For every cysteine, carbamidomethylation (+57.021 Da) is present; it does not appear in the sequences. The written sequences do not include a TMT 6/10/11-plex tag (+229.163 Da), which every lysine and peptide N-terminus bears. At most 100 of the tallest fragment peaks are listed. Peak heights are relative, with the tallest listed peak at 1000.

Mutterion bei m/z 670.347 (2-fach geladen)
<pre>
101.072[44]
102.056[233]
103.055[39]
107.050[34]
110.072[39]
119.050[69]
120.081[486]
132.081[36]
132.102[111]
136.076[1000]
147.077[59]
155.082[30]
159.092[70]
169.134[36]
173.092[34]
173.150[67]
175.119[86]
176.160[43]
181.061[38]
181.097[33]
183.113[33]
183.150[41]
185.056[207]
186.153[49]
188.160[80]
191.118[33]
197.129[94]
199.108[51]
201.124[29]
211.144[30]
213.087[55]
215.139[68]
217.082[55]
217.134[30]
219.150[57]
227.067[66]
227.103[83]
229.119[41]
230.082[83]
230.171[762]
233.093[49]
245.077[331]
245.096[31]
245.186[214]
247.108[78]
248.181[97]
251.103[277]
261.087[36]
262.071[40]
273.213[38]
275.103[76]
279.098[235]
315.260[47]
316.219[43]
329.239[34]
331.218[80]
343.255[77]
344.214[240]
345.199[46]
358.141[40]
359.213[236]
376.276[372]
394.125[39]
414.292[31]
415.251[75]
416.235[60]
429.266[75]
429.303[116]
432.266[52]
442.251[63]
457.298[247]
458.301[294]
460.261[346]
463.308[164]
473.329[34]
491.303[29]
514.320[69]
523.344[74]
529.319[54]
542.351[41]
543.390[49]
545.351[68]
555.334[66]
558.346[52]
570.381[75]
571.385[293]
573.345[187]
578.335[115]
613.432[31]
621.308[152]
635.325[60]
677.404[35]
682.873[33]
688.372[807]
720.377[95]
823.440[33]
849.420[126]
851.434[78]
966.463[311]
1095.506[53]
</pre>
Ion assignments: [(132.102, "y1 +L"), (245.186, "y2 +L"), (359.213, "b1 +E"), (460.261, "b2 +T"), (573.345, "b3 +I"), (688.372, "b4 +D"), (851.434, "b5 +Y"), (966.463, "b6 +D"), (1095.506, "b7 +E"), (442.251, "b2-H2O"), (555.334, "b3-H2O"), (331.218, "a1"), (432.266, "a2"), (545.351, "a3"), (823.440, "a5"), (394.125, "int(DYD)"), (102.056, "immonium E"), (136.076, "immonium Y"), (230.171, "cleaved tag")]
Likeliest peptide: ETIDYDELL
Confidence in the match: near certain, 99%
Runners-up: none in contention
Modifications: only the fixed ones
Intensity explained: 40%
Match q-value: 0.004
Protein's organism: Emiliania huxleyi
Order taken from the database: none

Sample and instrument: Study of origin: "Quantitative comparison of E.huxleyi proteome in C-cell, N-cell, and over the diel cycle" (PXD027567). Species: Emiliania huxleyi. Digestion protease: trypsin. The fragmentation method was HCD, and the measurements were made on Q Exactive HF.